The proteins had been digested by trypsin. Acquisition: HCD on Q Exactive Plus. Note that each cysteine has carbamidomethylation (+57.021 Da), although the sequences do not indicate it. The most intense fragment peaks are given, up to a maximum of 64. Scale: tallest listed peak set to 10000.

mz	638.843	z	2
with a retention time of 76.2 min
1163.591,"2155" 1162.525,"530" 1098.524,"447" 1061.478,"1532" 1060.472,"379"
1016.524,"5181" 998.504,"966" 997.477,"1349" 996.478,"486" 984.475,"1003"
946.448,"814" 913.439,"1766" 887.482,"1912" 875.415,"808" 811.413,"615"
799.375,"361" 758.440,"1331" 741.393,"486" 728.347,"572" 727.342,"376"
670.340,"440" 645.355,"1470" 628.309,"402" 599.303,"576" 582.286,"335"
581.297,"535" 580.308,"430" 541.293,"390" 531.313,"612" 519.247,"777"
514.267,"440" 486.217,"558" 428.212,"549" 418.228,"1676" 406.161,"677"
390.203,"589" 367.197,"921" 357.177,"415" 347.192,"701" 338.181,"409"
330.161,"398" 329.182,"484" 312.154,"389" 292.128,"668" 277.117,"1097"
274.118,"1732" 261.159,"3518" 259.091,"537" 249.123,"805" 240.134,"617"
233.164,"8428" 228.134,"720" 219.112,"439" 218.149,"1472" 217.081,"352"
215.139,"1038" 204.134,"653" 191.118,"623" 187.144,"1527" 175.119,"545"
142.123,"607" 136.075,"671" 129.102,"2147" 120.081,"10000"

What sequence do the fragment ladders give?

Precursor m/z = 638.843, charge = 2+, neutral mass = 1275.671 Da.

From the C-terminus, the y series, with water plus one proton (19.018) as its origin:
y2 218.149: +199.131 = a gap, perhaps A + K
y3 347.192: +129.043 = E
y4 418.228: +71.036 = A
y5 531.313: +113.085 = L/I
y6 645.355: +114.042 = N
y7 758.440: +113.085 = L/I
y8 887.482: +129.042 = E
y9 1016.524: +129.042 = E
y10 1163.591: +147.067 = F
From the final y ion to the full peptide (MH+): 113.09 = L/I

b fragments, read from the N-terminus, starting with one proton (1.007):
b2 261.159: +260.152 = a gap, perhaps F + L/I
b3 390.203: +129.044 = E
b4 519.247: +129.044 = E

What the steps support is LFEELNLAE[199.131 Da]; they leave the rest open. Mass does not tell L from I, so L stands for either.

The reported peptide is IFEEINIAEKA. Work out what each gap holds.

- KA: calculated 199.132, observed 199.131
The peptide's calculated mass is 1275.671 Da.

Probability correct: 99%
Peak labels:
Imm-F 120.08
y2+ 218.15
int(IN) 228.13
a2+ 233.16
int(FE-CO) 249.12
int(EE) 259.09
b2+ 261.16
int(FE) 277.12
y3-H2O+ 329.18
y3-NH3+ 330.16
y3+ 347.19
int(EIN) 357.18
b3+ 390.20
int(FEE) 406.16
y4+ 418.23
int(NIAE) 428.21
int(EEIN) 486.22
b4+ 519.25
y5+ 531.31
y6+ 645.36
y7+ 758.44
y8+ 887.48
y9-H2O+ 998.50
y9+ 1016.52
y10+ 1163.59